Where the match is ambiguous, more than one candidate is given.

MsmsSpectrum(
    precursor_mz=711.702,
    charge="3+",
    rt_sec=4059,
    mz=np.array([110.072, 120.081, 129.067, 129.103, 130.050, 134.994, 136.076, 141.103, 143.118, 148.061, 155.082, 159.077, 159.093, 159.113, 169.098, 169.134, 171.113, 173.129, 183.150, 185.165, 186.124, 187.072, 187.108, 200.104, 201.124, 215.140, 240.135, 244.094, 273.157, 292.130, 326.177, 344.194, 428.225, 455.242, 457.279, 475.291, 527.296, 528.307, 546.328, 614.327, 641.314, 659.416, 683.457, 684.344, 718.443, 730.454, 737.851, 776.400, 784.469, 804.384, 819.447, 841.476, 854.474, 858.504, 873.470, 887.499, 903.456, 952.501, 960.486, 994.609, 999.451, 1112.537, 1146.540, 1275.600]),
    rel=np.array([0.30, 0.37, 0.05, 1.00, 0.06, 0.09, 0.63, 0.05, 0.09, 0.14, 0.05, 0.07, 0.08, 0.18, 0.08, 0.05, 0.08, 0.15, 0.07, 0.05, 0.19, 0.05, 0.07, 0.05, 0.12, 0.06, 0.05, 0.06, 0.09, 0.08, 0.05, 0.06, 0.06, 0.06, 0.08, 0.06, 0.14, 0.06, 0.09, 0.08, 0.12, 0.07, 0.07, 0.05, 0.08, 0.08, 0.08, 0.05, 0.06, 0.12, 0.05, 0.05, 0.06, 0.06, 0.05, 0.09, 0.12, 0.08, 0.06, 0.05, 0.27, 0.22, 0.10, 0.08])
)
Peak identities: 136.076 is immonium Y, 273.157 is SGK internal, 344.194 is ASGK internal, 428.225 is b4, 457.279 is y5-18, 475.291 is y5, 527.296 is b5, 528.307 is y6-18, 546.328 is y6, 659.416 is y7, 730.454 is y8, 737.851 is b13(2+), 841.476 is y9-17, 858.504 is y9, 960.486 is y18(2+), 999.451 is b9, 1112.537 is b10, 1275.600 is b11
Best candidate: RGDVVNQDDLYQALASGKIA
Probability: 0.99
Could also be: none
Modified residues: none
Calculated monoisotopic mass: 2132.0862 Da
Share of listed intensity explained: 30%
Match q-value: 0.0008
Protein match: Glyoxylate reductase/hydroxypyruvate reductase (GRHPR, Q9UBQ7)
Taxon: Homo sapiens
Observed mass: 2132.084 Da
Order not fixed by the main ion series: R1-G2, D3-V4, N6-D9, S16-A20

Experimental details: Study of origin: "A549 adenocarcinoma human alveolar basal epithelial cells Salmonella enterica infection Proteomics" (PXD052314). Species in the dataset: Escherichia coli and Homo sapiens. Experimental condition: strain: A549; material: cells. No protease digestion was performed before the peptides were measured. Measured on Orbitrap Exploris 480 (HCD).